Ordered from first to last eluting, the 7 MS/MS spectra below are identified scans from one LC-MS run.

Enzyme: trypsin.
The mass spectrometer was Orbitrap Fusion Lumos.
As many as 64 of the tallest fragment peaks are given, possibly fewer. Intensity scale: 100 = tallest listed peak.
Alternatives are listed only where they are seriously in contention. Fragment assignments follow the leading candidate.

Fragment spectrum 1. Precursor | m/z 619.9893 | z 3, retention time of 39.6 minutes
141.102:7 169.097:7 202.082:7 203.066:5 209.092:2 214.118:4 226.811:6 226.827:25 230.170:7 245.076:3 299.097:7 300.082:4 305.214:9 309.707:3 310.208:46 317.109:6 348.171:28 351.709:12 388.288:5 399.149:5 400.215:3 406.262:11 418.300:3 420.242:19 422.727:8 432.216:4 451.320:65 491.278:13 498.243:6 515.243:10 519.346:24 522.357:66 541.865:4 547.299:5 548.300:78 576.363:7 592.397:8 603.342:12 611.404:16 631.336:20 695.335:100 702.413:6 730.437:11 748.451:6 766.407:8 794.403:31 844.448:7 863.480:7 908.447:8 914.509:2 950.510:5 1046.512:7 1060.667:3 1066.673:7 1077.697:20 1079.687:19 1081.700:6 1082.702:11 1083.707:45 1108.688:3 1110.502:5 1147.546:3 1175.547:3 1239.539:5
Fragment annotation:
* 451.320 = y1
* 522.357 = y2
* 310.208 = y3^2
* 748.451 = y4
* 863.480 = y5
* 950.510 = y6
* 420.242 = b1
* 491.278 = b2
* 548.300 = b3
* 695.335 = b4
* 794.403 = b5
* 908.447 = b6
* 1110.502 = b8
* 1239.539 = b9
* 730.437 = y4-18
* 631.336 = b4-64
* 844.448 = b6-64
* 1046.512 = b8-64
* 1175.547 = b9-64
* 766.407 = a5
* 141.102 = int PA-28
* 169.097 = int PA
* 202.082 = int NS
* 203.066 = int SD
* 214.118 = int VN
* 245.076 = int DE
* 299.097 = int NSD-18
* 317.109 = int NSD
* 305.214 = intact tag
Sequences that fit:
- [+304.2071]-DAGM[+15.9949]VNSDEPAK[+304.2071], probability 0.99
Modified residues: a TMTpro tag on the N-terminus, oxidation on M4 and a TMTpro tag on K12
Mass error: +1.4 ppm
Stretches of unproven order: none

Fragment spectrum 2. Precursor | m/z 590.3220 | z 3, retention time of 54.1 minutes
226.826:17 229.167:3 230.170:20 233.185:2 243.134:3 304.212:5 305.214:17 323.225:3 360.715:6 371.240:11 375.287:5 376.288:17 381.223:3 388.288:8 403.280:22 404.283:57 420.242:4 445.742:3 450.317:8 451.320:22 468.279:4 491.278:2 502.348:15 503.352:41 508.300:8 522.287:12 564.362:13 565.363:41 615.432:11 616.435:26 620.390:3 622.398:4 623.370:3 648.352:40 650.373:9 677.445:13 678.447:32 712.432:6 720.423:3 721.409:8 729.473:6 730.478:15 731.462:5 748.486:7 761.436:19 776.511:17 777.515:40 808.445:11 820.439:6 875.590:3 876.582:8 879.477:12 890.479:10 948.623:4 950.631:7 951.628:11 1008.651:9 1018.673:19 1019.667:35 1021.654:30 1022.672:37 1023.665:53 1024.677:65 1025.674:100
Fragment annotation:
* 371.240 = y3
* 508.300 = y4
* 650.373 = y6
* 721.409 = y7
* 808.445 = y8
* 879.477 = y9
* 420.242 = b1
* 648.352 = b3
* 761.436 = b4
* 890.479 = b5
* 305.214 = intact tag
Sequences that fit:
- [+304.2071]-DLDLEASAAAHPVR, probability 0.90
Modified residues: a TMTpro tag on the N-terminus
Mass error: +0.1 ppm
Stretches of unproven order: L2-D3, P12-R14

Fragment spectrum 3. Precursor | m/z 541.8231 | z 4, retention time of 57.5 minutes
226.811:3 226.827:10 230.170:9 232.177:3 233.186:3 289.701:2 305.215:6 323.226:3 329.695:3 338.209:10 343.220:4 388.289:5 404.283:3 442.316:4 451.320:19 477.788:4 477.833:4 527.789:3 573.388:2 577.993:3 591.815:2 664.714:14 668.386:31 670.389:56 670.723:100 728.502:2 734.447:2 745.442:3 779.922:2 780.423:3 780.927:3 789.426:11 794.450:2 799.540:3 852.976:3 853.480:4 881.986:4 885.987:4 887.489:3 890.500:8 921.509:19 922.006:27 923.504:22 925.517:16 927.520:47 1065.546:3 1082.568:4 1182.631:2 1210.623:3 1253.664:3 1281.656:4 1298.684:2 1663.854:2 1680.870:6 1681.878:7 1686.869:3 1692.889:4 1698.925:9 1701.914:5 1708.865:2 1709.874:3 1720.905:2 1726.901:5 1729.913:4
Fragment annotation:
* 451.320 = y1
* 442.316 = y2^2
* 477.833 = y3^2
* 745.442 = y7^2
* 404.283 = b1
* 338.209 = b3^2
* 1082.568 = b6
* 1210.623 = b7
* 1281.656 = b8
* 329.695 = b3-17^2
* 789.426 = b4-17
* 1065.546 = b6-17
* 1182.631 = a7
* 1253.664 = a8
* 305.215 = intact tag
Sequences that fit:
- [+304.2071]-VRDMFEQAK[+304.2071]K[+304.2071], probability 0.90
Modified residues: a TMTpro tag on the N-terminus, a TMTpro tag on K9 and a TMTpro tag on K10
Mass error: -1.1 ppm
Stretches of unproven order: R2-D3, M4-E6

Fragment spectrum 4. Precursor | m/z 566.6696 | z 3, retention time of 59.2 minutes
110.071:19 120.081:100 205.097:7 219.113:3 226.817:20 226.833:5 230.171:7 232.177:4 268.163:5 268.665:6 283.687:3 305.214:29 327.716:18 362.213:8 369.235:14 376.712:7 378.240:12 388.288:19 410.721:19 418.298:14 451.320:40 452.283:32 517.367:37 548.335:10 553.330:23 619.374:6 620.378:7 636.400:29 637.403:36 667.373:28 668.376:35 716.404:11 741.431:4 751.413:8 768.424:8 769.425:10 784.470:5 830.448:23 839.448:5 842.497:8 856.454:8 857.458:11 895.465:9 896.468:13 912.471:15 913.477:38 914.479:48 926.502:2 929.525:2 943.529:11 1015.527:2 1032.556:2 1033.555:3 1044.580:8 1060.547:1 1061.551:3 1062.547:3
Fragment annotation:
* 716.404 = y8
* 830.448 = y9
* 943.529 = y10
* 1044.580 = y11
* 418.298 = b1
* 517.367 = b2
* 327.716 = b3^2
* 378.240 = b4^2
* 926.502 = y10-17
* 369.235 = b4-18^2
* 110.071 = imm(H)
* 305.214 = intact tag
Sequences that fit:
- [+304.2071]-LVHTLNGSGLAVGR, probability 0.90
Modified residues: a TMTpro tag on the N-terminus
Mass error: -2.3 ppm
Stretches of unproven order: G7-R14

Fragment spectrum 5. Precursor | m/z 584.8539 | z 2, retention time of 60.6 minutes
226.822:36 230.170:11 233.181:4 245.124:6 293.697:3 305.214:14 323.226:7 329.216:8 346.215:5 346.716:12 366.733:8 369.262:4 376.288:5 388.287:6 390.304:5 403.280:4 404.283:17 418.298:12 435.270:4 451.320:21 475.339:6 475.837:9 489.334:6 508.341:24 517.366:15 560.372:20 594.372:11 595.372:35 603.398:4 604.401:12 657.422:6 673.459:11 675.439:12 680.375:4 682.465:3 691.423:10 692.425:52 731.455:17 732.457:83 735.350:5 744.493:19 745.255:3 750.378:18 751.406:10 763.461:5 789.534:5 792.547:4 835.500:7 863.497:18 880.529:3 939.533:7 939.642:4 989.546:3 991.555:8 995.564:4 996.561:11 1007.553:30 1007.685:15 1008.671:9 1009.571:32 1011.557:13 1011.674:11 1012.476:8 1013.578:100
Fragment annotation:
* 680.375 = y6
* 751.406 = y7
* 418.298 = b1
* 489.334 = b2
* 560.372 = b3
* 673.459 = b4
* 744.493 = b5
* 245.124 = y2-17
* 390.304 = a1
* 305.214 = intact tag
Sequences that fit:
- [+304.2071]-LAAIAYSR, probability 0.90
Modified residues: a TMTpro tag on the N-terminus
Mass error: -0.3 ppm
Stretches of unproven order: Y6-R8
Probable second peptide in the scan: [+304.2071]-VLSAGMQAPSGK[+304.2071], charge 3, m/z 585.34; its peaks: y1 451.320, y2 508.341, b2 517.366, y3 595.372, b3 604.401, b4 675.439, y4 692.425, b5 732.457, y5 763.461, b6 863.497, b7 991.555

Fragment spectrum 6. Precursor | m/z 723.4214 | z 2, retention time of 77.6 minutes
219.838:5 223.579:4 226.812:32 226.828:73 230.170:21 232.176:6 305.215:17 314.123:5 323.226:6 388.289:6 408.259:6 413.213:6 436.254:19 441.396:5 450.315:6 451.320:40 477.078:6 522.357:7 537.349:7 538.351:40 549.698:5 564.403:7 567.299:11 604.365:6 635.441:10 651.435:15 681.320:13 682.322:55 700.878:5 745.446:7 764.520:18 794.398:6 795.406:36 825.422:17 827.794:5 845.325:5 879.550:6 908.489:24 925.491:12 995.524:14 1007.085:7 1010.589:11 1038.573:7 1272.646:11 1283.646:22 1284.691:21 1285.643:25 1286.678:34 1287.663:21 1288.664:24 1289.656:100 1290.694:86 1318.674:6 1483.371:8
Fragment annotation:
* 451.320 = y1
* 538.351 = y2
* 651.435 = y3
* 764.520 = y4
* 879.550 = y5
* 1010.589 = y6
* 436.254 = b1
* 567.299 = b2
* 682.322 = b3
* 795.406 = b4
* 908.489 = b5
* 995.524 = b6
* 408.259 = a1
* 305.215 = intact tag
Sequences that fit:
- [+304.2071]-MMDLISK[+304.2071], probability 0.99
Modified residues: a TMTpro tag on the N-terminus and a TMTpro tag on K7
Mass error: +0.2 ppm
Stretches of unproven order: none

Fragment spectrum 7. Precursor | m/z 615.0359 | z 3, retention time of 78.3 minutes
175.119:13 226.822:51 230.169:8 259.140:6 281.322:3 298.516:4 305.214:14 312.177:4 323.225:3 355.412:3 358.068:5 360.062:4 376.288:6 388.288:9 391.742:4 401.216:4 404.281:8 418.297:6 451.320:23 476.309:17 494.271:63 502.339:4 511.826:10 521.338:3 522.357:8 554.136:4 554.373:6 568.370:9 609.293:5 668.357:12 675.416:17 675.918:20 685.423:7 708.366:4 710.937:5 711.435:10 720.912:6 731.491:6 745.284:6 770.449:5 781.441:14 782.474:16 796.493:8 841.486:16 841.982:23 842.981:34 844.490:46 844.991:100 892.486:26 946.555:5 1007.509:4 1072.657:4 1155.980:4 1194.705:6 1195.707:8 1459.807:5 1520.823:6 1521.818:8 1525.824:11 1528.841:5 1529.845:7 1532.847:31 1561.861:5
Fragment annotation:
* 175.119 = y1
* 494.271 = y4
* 609.293 = y5
* 708.366 = y6
* 892.486 = y8
* 1007.509 = y9
* 404.281 = b1
* 476.309 = b3^2
* 511.826 = b4^2
* 568.370 = b5^2
* 675.416 = b7^2
* 710.937 = b8^2
* 259.140 = y2-17
* 376.288 = a1
* 305.214 = intact tag
* 675.918 = b7^2 iso1
Sequences that fit:
- [+304.2071]-VK[+304.2071]DAIVDAFTR, probability 0.99
Modified residues: a TMTpro tag on the N-terminus and a TMTpro tag on K2
Mass error: -0.1 ppm
Stretches of unproven order: F9-T10